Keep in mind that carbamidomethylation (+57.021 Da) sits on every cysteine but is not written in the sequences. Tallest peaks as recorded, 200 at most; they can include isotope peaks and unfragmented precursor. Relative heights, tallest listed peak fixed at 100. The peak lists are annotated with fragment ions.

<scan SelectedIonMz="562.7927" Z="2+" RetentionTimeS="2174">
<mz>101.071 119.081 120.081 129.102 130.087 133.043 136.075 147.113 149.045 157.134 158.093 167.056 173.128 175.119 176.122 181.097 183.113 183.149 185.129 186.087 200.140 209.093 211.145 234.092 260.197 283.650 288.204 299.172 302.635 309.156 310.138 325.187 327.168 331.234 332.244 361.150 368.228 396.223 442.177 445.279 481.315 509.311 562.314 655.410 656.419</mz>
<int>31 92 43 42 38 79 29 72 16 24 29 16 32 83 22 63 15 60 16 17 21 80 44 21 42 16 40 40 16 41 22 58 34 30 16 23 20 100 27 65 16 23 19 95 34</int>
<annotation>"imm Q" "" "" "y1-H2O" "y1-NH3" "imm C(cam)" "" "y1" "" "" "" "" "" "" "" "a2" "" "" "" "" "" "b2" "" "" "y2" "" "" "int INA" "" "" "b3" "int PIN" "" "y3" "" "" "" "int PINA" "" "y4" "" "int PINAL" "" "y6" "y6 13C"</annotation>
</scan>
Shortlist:
1. [-17.0265]-QPTCPINALK - 0.99
Mods: cyclisation to pyroglutamate on the N-terminus | Formula: C49H81N13O15S | Theoretical neutral mass: 1123.5696 Da | Error: +1.1 ppm | Bonds covered: 7 of 9 | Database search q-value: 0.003 | Order taken from the database: Q1-P2, P5-I6

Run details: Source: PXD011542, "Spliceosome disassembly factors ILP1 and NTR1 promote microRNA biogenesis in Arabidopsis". The sample was taken from Arabidopsis thaliana. Study of how the intron lariat spliceosome disassembly factors ILP1 and NTR1 promote microRNA biogenesis in Arabidopsis. Immunoprecipitation with GFP-Trap from flowers of plants expressing ILP1-GFP or free GFP (35S-GFP control), followed by LC-MS/MS, identifies ILP1-interacting proteins such as NTR1. GFP-Trap immunoprecipitation from flower extracts (4 h, 4 °C), short SDS-PAGE, in-gel reduction, alkylation and trypsin digestion; LC-MS/MS on LTQ Orbitrap Elite. The sample: material: flowers; genotype: ILP1-GFP transgenic; treatment: pull-down with ILP1-GFP bait; extract: GFP-Trap immunoprecipitate. Proteins were subjected to digestion with trypsin. Acquired on LTQ Orbitrap Elite with HCD.